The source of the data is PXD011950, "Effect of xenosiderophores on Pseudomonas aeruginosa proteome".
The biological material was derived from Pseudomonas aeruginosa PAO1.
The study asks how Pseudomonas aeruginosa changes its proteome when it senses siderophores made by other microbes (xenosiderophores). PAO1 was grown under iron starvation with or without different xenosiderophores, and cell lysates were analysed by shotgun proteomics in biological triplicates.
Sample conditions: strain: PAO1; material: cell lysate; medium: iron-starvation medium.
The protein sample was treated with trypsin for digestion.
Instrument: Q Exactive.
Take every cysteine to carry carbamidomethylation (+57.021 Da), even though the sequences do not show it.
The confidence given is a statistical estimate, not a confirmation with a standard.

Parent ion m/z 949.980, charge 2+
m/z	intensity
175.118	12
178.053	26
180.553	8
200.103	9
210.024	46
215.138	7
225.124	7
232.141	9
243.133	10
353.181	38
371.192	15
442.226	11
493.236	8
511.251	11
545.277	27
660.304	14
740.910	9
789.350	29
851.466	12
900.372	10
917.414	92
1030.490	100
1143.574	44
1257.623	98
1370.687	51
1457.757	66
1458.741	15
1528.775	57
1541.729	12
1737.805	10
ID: ELQASLNLLQEDQNAGR
Confidence: 99%
Could also be: none
PTMs: none
Chemical formula: C78H131N25O30
Calculated monoisotopic mass: 1897.9494 Da
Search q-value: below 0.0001
Source protein: Probable two-component response regulator (PA2798, Q9I045)
Position in protein: 144-160
Residues the ladder does not order: E1-L2, Q13-A15
Annotation: 175.12 [y1]; 200.10 [internal QA]; 215.14 [a2]; 225.12 [b2-H2O]; 232.14 [y2]; 243.13 [b2]; 353.18 [b3-H2O]; 371.19 [b3]; 442.23 [b4]; 511.25 [b5-H2O]; 545.28 [y5]; 660.30 [y6]; 789.35 [y7]; 851.47 [b8-H2O]; 900.37 [y8-NH3]; 917.41 [y8]; 1030.49 [y9]; 1143.57 [y10]; 1257.62 [y11]; 1370.69 [y12]; 1528.78 [y14]